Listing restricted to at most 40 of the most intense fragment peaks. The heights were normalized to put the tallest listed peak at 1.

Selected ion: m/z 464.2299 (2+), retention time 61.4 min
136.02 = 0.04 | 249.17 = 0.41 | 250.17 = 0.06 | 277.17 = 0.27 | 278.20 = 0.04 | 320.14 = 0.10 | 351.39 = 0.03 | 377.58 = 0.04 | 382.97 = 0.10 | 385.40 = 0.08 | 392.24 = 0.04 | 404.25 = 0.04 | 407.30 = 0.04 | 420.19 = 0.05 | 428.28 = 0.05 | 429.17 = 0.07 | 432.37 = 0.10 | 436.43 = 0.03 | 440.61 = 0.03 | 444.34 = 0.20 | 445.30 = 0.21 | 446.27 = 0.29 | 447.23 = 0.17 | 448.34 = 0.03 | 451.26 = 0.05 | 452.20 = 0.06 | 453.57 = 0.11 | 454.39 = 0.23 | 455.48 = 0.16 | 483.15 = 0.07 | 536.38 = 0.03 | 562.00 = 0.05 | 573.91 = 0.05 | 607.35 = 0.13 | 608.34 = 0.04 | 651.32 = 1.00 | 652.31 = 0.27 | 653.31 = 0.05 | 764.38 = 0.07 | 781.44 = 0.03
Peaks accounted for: 407.30 [y3]; 536.38 [y4]; 651.32 [y5]; 764.38 [y6]; 382.97 [y6²⁺]; 277.17 [b2]; 392.24 [b3]; 781.44 [b6]; 249.17 [a2]; 652.31 [y5 iso1]
Top hit: YLDELM[Oxidation]K [80%]
Precursor neutral mass: 926.445 Da

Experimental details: Taxon: Homo sapiens. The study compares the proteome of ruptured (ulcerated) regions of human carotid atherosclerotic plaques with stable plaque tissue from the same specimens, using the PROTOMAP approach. Sample details: material: carotid atherosclerotic plaque tissue; clinical group: carotid atherosclerosis; method: SDS-PAGE in-gel tryptic digest, label-free LC-MS/MS; fraction: gel band 2. Proteins were proteolysed with trypsin. Precursors were fragmented using CID. MS2 resolution: low (0.5 m/z tolerance).